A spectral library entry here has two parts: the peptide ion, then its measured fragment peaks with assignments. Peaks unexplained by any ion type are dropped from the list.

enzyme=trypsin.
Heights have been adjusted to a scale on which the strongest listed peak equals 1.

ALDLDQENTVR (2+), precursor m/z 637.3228
102.056: 0.10 Imm-E, 175.121: 0.29 y1, 489.278: 0.16 y4, 618.323: 0.36 y5, 729.352: 0.13 y6-NH3, 746.380: 0.54 y6, 861.406: 0.94 y7, 974.491: 0.42 y8,
1071.505: 0.11 y9-H2O, 1089.518: 1.00 y9
Match confidence: 0.99

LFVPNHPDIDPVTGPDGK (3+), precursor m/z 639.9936
110.071: 0.41 Imm-H, 120.081: 0.64 Imm-F, 129.102: 0.47 y1-H2O, 204.134: 0.18 y2, 233.165: 1.00 a2, 252.109: 0.05 internal-NH, 261.160: 0.84 b2, 270.110: 0.04 internal-GPD,
349.162: 0.29 internal-PNH, 385.705: 0.03 y8²⁺, 416.214: 0.15 y4, 441.198: 0.08 internal-PDID, 448.229: 0.13 internal-VPNH, 455.228: 0.05 y5-H2O, 473.235: 0.27 y5, 556.270: 0.06 y6-H2O,
567.278: 0.05 internal-PVTGPD, 574.283: 0.50 y6, 752.391: 0.05 y8-H2O, 770.402: 0.81 y8, 885.432: 0.12 y9, 998.516: 0.10 y10, 1113.540: 0.08 y11, 1148.572: 0.08 b10,
1210.596: 1.00 y12, 1329.636: 0.15 y13-H2O, 1347.654: 0.36 y13, 1461.704: 0.09 y14, 1558.749: 0.76 y15, 1639.809: 0.06 y16-H2O, 1657.817: 0.54 y16, 1804.888: 0.09 y17
Match confidence: 0.99

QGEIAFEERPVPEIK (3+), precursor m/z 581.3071
102.055: 0.17 Imm-E, 120.081: 0.28 Imm-F, 147.111: 0.49 y1, 227.103: 0.11 internal-PE, 260.196: 0.42 y2, 298.102: 0.13 b3-NH3, 315.135: 0.08 b3, 411.188: 0.11 b4-NH3,
481.239: 0.07 b5-H2O, 486.294: 0.23 y4, 682.413: 0.06 y6, 967.558: 0.18 y8, 1096.604: 0.15 y9, 1238.613: 0.25 b11-H2O, 1243.669: 0.50 y10, 1314.708: 1.00 y11,
1427.792: 0.24 y12, 1464.714: 0.83 b13-H2O, 1556.827: 0.10 y13, 1577.797: 0.10 b14-H2O, 1613.854: 0.12 y14
Match confidence: 0.99

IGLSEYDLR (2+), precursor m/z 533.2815
136.076: 0.32 Imm-Y, 171.111: 0.23 b2, 175.119: 0.13 y1, 288.203: 0.48 y2, 566.294: 0.17 y4, 695.334: 0.20 y5, 782.367: 0.83 y6, 895.453: 0.24 y7,
952.474: 1.00 y8
Match confidence: 0.99

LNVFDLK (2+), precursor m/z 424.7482
120.081: 0.68 Imm-F, 129.101: 0.80 y1-H2O, 228.135: 0.66 b2, 260.193: 1.00 y2, 375.223: 0.29 y3, 476.212: 0.14 internal-NVFD, 522.293: 0.50 y4, 621.360: 0.59 y5,
718.383: 0.49 y6-NH3, 735.401: 0.85 y6
Match confidence: 0.98